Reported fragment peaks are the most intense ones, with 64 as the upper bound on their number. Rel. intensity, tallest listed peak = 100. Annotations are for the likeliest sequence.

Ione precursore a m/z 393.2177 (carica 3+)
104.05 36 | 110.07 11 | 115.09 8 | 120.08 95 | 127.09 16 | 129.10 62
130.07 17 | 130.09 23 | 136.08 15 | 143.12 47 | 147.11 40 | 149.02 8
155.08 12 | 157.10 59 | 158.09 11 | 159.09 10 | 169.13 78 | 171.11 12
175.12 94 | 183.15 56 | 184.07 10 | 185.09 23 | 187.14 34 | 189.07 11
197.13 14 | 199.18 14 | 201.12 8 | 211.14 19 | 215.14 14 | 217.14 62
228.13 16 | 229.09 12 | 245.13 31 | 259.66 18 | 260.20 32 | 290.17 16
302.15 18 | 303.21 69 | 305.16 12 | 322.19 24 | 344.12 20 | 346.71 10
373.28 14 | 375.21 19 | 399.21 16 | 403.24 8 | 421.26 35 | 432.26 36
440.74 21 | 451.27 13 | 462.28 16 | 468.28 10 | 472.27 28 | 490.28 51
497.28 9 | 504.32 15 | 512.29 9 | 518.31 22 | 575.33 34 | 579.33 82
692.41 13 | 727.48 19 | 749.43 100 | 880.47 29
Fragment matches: imm. M = 104.05, imm. F = 120.08, int(GI-CO) = 143.12, a2 = 157.10, y1-NH3 = 158.09, int(GI) = 171.11, y1 = 175.12, int(PL-CO) = 183.15, b2 = 185.09, int(MG) = 189.07, int(PL) = 211.14, int(LM-CO) = 217.14, int(LM) = 245.13, y4^2+ = 290.17, int(LMG) = 302.15, y2 = 303.21, y5^2+ = 346.71, y6^2+ = 375.21, int(PLMG) = 399.21, y3 = 432.26, y7^2+ = 440.74, y8^2+ = 497.28, y4 = 579.33, y5 = 692.41, y6 = 749.43, y7 = 880.47
Plausible peptides:
1. SPLMGIFEKR	99%
Chemical formula: C53H88N14O14S | Error: -1.1 ppm | Matched intensity: 55% | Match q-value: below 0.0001 | Protein: Rab GDP dissociation inhibitor (NCU05288, Q7S909) | Residues: 139-148 | Protein's organism: Neurospora crassa | Measured neutral mass: 1176.631 Da | Order not shown by the fragments: S1-P2

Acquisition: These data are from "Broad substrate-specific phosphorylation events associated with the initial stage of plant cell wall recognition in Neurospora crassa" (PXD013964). The sample was sourced from Neurospora crassa. Sample conditions: strain: FGSC 2489; genotype: wild type; medium: Vogel's salts, pre-grown on 2% sucrose; treatment: D-galacturonic acid + L-rhamnose; dose: 1 mM each; time: 2 minute. The proteins were cleaved with trypsin. What were the spectra measured on? Q Exactive.